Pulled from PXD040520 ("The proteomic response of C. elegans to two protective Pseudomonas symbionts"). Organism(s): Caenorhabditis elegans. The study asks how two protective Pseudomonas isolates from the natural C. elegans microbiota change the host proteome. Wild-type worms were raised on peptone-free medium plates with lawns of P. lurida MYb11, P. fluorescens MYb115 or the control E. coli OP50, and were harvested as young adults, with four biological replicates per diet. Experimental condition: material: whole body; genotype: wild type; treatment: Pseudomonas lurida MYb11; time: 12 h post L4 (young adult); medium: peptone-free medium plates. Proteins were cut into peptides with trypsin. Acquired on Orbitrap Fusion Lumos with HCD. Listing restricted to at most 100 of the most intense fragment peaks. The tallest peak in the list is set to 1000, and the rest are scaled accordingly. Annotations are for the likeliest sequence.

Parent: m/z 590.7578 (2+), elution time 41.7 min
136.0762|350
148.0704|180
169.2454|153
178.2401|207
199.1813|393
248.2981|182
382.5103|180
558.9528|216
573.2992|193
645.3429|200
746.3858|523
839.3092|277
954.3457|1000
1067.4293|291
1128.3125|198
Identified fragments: 839.3092 (y8), 954.3457 (y9 +D), 1067.4293 (y10 +I), 199.1813 (a2), 136.0762 (immonium Y)
Match: LIDSN[Deamidated]GYSSSH - tentative, 60%
Observed mass: 1179.501 Da